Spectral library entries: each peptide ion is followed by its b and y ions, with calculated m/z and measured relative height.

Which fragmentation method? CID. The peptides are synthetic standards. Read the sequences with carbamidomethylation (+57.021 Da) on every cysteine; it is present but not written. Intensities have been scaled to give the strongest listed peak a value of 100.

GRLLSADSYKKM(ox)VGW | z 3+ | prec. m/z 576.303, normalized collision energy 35
205.097 = 5 "y1"
214.130 = 1 "b2"
262.119 = 9 "y2"
264.169 = 1 "b5 2+"
299.687 = 1 "b6 2+"
327.214 = 1 "b3"
357.201 = 1 "b7 2+"
361.187 = 2 "y3"
382.710 = 5 "y6 2+"
400.717 = 2 "b8 2+"
440.298 = 5 "b4"
464.241 = 5 "y7 2+"
482.248 = 2 "b9 2+"
508.222 = 100 "y4"
527.330 = 5 "b5"
546.296 = 2 "b10 2+"
565.271 = 7 "y9 2+"
598.367 = 8 "b6"
600.790 = 1 "y10 2+"
610.343 = 8 "b11 2+"
636.317 = 12 "y5"
644.306 = 3 "y11 2+"
683.861 = 6 "b12 2+"
700.848 = 5 "y12 2+"
713.394 = 83 "b7"
733.395 = 27 "b13 2+"
757.390 = 8 "y13 2+"
761.906 = 33 "b14 2+"
764.412 = 11 "y6"
800.426 = 13 "b8"
835.440 = 1 "y14 2+"
927.476 = 2 "y7"
963.489 = 12 "b9"
1014.508 = 1 "y8"
1091.584 = 3 "b10"
1129.535 = 1 "y9"
1200.572 = 1 "y10"
1219.679 = 1 "b11"
1287.604 = 1 "y11"

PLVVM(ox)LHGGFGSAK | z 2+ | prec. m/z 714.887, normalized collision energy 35
211.144 = 15 "b2"
218.150 = 3 "y2"
305.182 = 5 "y3"
310.213 = 37 "b3"
312.161 = 4 "y7 2+"
362.203 = 9 "y4"
380.690 = 2 "y8 2+"
409.281 = 15 "b4"
432.244 = 2 "b8 2+"
437.233 = 3 "y9 2+"
460.755 = 2 "b9 2+"
509.272 = 10 "y5"
510.750 = 10 "y10 2+"
534.289 = 3 "b10 2+"
556.316 = 18 "b5"
560.284 = 29 "y11 2+"
562.800 = 2 "b11 2+"
566.293 = 22 "y6"
606.316 = 11 "b12 2+"
609.819 = 99 "y12 2+"
623.315 = 94 "y7"
641.834 = 19 "b13 2+"
666.361 = 26 "y13 2+"
669.400 = 36 "b6"
760.374 = 100 "y8"
806.459 = 49 "b7"
863.481 = 14 "b8"
873.458 = 64 "y9"
920.502 = 7 "b9"
1020.493 = 63 "y10"
1067.571 = 14 "b10"
1119.562 = 58 "y11"
1124.592 = 8 "b11"
1211.624 = 6 "b12"
1218.630 = 19 "y12"
1282.661 = 16 "b13"
1331.714 = 1 "y13"

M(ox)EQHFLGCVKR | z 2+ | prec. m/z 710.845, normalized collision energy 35
277.085 = 7 "b2"
303.214 = 12 "y2"
310.171 = 6 "y5 2+"
402.282 = 11 "y3"
405.144 = 20 "b3"
430.192 = 1 "b7 2+"
440.247 = 2 "y7 2+"
508.777 = 23 "y8 2+"
510.207 = 1 "b8 2+"
542.203 = 26 "b4"
559.742 = 2 "b9 2+"
562.313 = 17 "y4"
572.806 = 41 "y9 2+"
619.334 = 100 "y5"
623.789 = 6 "b10 2+"
637.327 = 8 "y10 2+"
689.271 = 44 "b5"
732.419 = 94 "y6"
802.355 = 32 "b6"
859.377 = 7 "b7"
879.487 = 95 "y7"
1016.546 = 61 "y8"
1019.407 = 8 "b8"
1118.476 = 15 "b9"
1144.604 = 17 "y9"
1246.571 = 35 "b10"
1273.647 = 3 "y10"

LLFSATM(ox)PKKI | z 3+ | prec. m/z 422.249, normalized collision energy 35
132.102 = 1 "y1"
227.175 = 11 "b2"
243.176 = 1 "y4 2+"
260.197 = 1 "y2"
316.694 = 1 "y5 2+"
367.217 = 1 "y6 2+"
374.244 = 1 "b3"
388.292 = 1 "y3"
402.736 = 2 "y7 2+"
446.252 = 5 "y8 2+"
461.276 = 1 "b4"
485.345 = 1 "y4"
519.786 = 100 "y9 2+"
532.313 = 1 "b5"
567.323 = 2 "b10 2+"
576.328 = 3 "y10 2+"
632.380 = 1 "y5"
633.361 = 1 "b6"
733.428 = 1 "y6"
780.396 = 1 "b7"
804.465 = 1 "y7"
891.497 = 1 "y8"
1038.565 = 1 "y9"

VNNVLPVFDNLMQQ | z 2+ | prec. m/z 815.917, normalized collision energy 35
275.135 = 1 "y2"
328.162 = 5 "b3"
406.175 = 2 "y3"
427.230 = 6 "b4"
519.260 = 1 "y4"
540.314 = 41 "b5"
633.302 = 2 "y5"
637.367 = 2 "b6"
736.435 = 13 "b7"
748.329 = 12 "y6"
883.504 = 9 "b8"
895.398 = 16 "y7"
994.466 = 1 "y8"
998.531 = 2 "b9"
1091.519 = 100 "y9"
1112.573 = 2 "b10"
1204.603 = 15 "y10"
1225.658 = 3 "b11"
1303.672 = 1 "y11"
1356.698 = 4 "b12"
1484.757 = 5 "b13"

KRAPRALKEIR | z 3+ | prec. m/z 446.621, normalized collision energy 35
143.105 = 1 "b2 2+"
175.119 = 6 "y1"
209.126 = 1 "y3 2+"
227.150 = 1 "b4 2+"
273.174 = 1 "y4 2+"
285.203 = 2 "b2"
288.203 = 54 "y2"
305.201 = 6 "b5 2+"
340.719 = 1 "b6 2+"
356.240 = 1 "b3"
365.235 = 1 "y6 2+"
397.261 = 3 "b7 2+"
417.246 = 3 "y3"
453.293 = 9 "b4"
461.309 = 22 "b8 2+"
491.811 = 2 "y8 2+"
525.830 = 100 "b9 2+"
527.330 = 14 "y9 2+"
545.341 = 2 "y4"
582.372 = 10 "b10 2+"
605.381 = 1 "y10 2+"
609.394 = 1 "b5"
658.425 = 2 "y5"
680.431 = 1 "b6"
729.462 = 4 "y6"
793.516 = 1 "b7"
1053.653 = 1 "y9"

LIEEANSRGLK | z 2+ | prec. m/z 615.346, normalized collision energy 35
227.175 = 19 "b2"
260.197 = 1 "y2"
317.218 = 9 "y3"
356.218 = 8 "b3"
373.219 = 3 "y7 2+"
437.741 = 20 "y8 2+"
457.241 = 3 "b8 2+"
473.319 = 7 "y4"
485.261 = 10 "b4"
485.751 = 6 "b9 2+"
502.262 = 92 "y9 2+"
542.293 = 4 "b10 2+"
556.298 = 4 "b5"
558.804 = 47 "y10 2+"
560.352 = 18 "y5"
670.341 = 2 "b6"
674.394 = 33 "y6"
745.432 = 53 "y7"
757.373 = 1 "b7"
874.474 = 52 "y8"
913.474 = 14 "b8"
970.495 = 11 "b9"
1003.517 = 100 "y9"
1083.579 = 43 "b10"
1116.601 = 2 "y10"

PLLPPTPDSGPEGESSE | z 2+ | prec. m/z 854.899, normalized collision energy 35
322.124 = 1 "y3"
324.228 = 27 "b3"
421.281 = 1 "b4"
451.167 = 1 "y4"
508.189 = 1 "y5"
518.334 = 1 "b5"
619.381 = 16 "b6"
637.231 = 1 "y6"
716.434 = 1 "b7"
734.284 = 1 "y7"
791.305 = 2 "y8"
831.461 = 2 "b8"
878.337 = 2 "y9"
918.493 = 2 "b9"
975.515 = 1 "b10"
993.364 = 1 "y10"
1072.567 = 1 "b11"
1090.417 = 21 "y11"
1191.465 = 1 "y12"
1201.610 = 2 "b12"
1258.631 = 1 "b13"
1288.518 = 1 "y13"
1385.570 = 100 "y14"
1387.674 = 8 "b14"
1474.706 = 2 "b15"
1498.654 = 1 "y15"
1561.738 = 1 "b16"

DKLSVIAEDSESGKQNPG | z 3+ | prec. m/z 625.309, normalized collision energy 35
179.110 = 1 "b3 2+"
244.129 = 1 "b2"
272.148 = 1 "y5 2+"
272.160 = 1 "b5 2+"
287.135 = 2 "y3"
300.659 = 1 "y6 2+"
344.175 = 3 "y7 2+"
357.213 = 1 "b3"
364.221 = 1 "b7 2+"
408.696 = 1 "y8 2+"
415.194 = 1 "y4"
428.742 = 1 "b8 2+"
444.245 = 1 "b4"
452.212 = 1 "y9 2+"
486.256 = 1 "b9 2+"
509.725 = 1 "y10 2+"
529.772 = 2 "b10 2+"
543.289 = 6 "y5"
543.314 = 6 "b5"
574.247 = 1 "y11 2+"
594.293 = 8 "b11 2+"
600.310 = 13 "y6"
609.765 = 4 "y12 2+"
637.809 = 1 "b12 2+"
656.398 = 5 "b6"
666.307 = 3 "y13 2+"
666.320 = 3 "b13 2+"
687.342 = 9 "y7"
715.842 = 1 "y14 2+"
727.435 = 2 "b7"
730.367 = 2 "b14 2+"
759.358 = 1 "y15 2+"
794.397 = 12 "b15 2+"
815.900 = 1 "y16 2+"
816.385 = 2 "y8"
851.418 = 100 "b16 2+"
856.477 = 2 "b8"
879.947 = 1 "y17 2+"
903.417 = 1 "y9"
971.504 = 2 "b9"
1018.444 = 1 "y10"
1058.536 = 1 "b10"
1147.486 = 1 "y11"
1187.579 = 1 "b11"
1218.523 = 1 "y12"
1274.611 = 1 "b12"
1331.607 = 1 "y13"
1331.633 = 1 "b13"
1459.728 = 1 "b14"

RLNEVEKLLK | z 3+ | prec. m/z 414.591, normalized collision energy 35
147.113 = 23 "y1"
187.144 = 3 "y3 2+"
192.621 = 1 "b3 2+"
251.192 = 6 "y4 2+"
257.143 = 15 "b4 2+"
260.197 = 18 "y2"
270.192 = 8 "b2"
306.677 = 11 "b5 2+"
315.713 = 8 "y5 2+"
365.247 = 27 "y6 2+"
371.198 = 15 "b6 2+"
373.281 = 17 "y3"
384.235 = 24 "b3"
429.768 = 3 "y7 2+"
435.246 = 4 "b7 2+"
491.788 = 35 "b8 2+"
501.376 = 23 "y4"
513.278 = 100 "b4"
543.332 = 56 "y9 2+"
548.330 = 28 "b9 2+"
612.346 = 36 "b5"
630.419 = 45 "y5"
729.487 = 5 "y6"
741.389 = 17 "b6"
858.529 = 1 "y7"
869.484 = 5 "b7"
982.568 = 1 "b8"
1085.656 = 1 "y9"

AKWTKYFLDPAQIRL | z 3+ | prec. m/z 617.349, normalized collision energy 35
200.139 = 4 "b2"
201.147 = 1 "y3 2+"
244.137 = 1 "b4 2+"
265.176 = 1 "y4 2+"
288.203 = 2 "y2"
300.695 = 1 "y5 2+"
308.184 = 1 "b5 2+"
349.221 = 22 "y6 2+"
386.219 = 4 "b3"
389.716 = 1 "b6 2+"
401.287 = 4 "y3"
406.735 = 4 "y7 2+"
463.250 = 2 "b7 2+"
463.277 = 2 "y8 2+"
487.266 = 6 "b4"
519.792 = 3 "b8 2+"
529.346 = 10 "y4"
577.306 = 30 "b9 2+"
600.383 = 9 "y5"
625.832 = 1 "b10 2+"
661.351 = 3 "b11 2+"
682.390 = 5 "y11 2+"
697.436 = 61 "y6"
725.380 = 3 "b12 2+"
732.914 = 14 "y12 2+"
778.425 = 1 "b6"
781.922 = 1 "b13 2+"
812.462 = 14 "y7"
825.954 = 100 "y13 2+"
890.001 = 1 "y14 2+"
925.493 = 5 "b7"
925.547 = 5 "y8"
1038.577 = 3 "b8"
1072.615 = 2 "y9"
1153.604 = 9 "b9"
1235.678 = 2 "y10"
1250.657 = 1 "b10"
1321.694 = 1 "b11"
1363.773 = 1 "y11"
1464.821 = 1 "y12"

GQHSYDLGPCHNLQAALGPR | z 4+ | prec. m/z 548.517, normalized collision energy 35
175.119 = 1 "y1"
186.087 = 1 "b2"
205.593 = 1 "b4 2+"
221.642 = 2 "y4 2+"
257.161 = 3 "y5 2+"
272.172 = 5 "y2"
287.124 = 1 "b5 2+"
292.679 = 3 "y6 2+"
323.146 = 1 "b3"
329.193 = 62 "y3"
344.638 = 1 "b6 2+"
356.709 = 2 "y7 2+"
359.537 = 1 "y10 3+"
401.180 = 6 "b7 2+"
410.178 = 1 "b4"
413.251 = 1 "y8 2+"
418.177 = 1 "b11 3+"
429.691 = 10 "b8 2+"
442.277 = 44 "y4"
445.231 = 10 "y12 3+"
464.238 = 7 "y13 3+"
470.272 = 1 "y9 2+"
478.217 = 2 "b9 2+"
493.886 = 8 "b13 3+"
501.933 = 5 "y14 3+"
513.314 = 17 "y5"
536.572 = 27 "b14 3+"
540.275 = 4 "y15 3+"
558.232 = 1 "b10 2+"
560.251 = 15 "b15 3+"
573.242 = 1 "b5"
584.352 = 100 "y6"
594.630 = 1 "y16 3+"
621.625 = 38 "b17 3+"
623.641 = 1 "y17 3+"
640.632 = 6 "b18 3+"
667.343 = 16 "y12 2+"
669.327 = 2 "y18 3+"
672.983 = 1 "b19 3+"
683.783 = 2 "b12 2+"
688.269 = 5 "b6"
695.854 = 11 "y13 2+"
712.013 = 1 "y19 3+"
712.410 = 2 "y7"
740.325 = 11 "b13 2+"
752.396 = 1 "y14 2+"
801.353 = 5 "b7"
804.355 = 21 "b14 2+"
809.910 = 1 "y15 2+"
825.494 = 1 "y8"
839.873 = 34 "b15 2+"
858.374 = 4 "b8"
875.392 = 50 "b16 2+"
891.441 = 1 "y16 2+"
931.934 = 1 "b17 2+"
934.957 = 1 "y17 2+"
939.537 = 1 "y9"
955.427 = 1 "b9"

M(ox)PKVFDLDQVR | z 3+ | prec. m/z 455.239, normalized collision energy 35
175.119 = 6 "y1"
187.099 = 1 "b3 2+"
245.095 = 1 "b2"
259.140 = 11 "y4 2+"
274.187 = 17 "y2"
310.167 = 3 "b5 2+"
315.682 = 23 "y5 2+"
367.681 = 33 "b6 2+"
373.190 = 3 "b3"
373.196 = 3 "y6 2+"
402.246 = 44 "y3"
424.223 = 59 "b7 2+"
446.730 = 5 "y7 2+"
472.259 = 11 "b4"
481.736 = 44 "b8 2+"
496.264 = 1 "y8 2+"
517.273 = 100 "y4"
545.766 = 14 "b9 2+"
560.311 = 3 "y9 2+"
595.300 = 5 "b10 2+"
608.838 = 9 "y10 2+"
619.327 = 9 "b5"
630.357 = 17 "y5"
734.354 = 31 "b6"
745.384 = 6 "y6"
847.438 = 5 "b7"
892.452 = 1 "y7"
962.465 = 2 "b8"
991.521 = 1 "y8"
1090.524 = 1 "b9"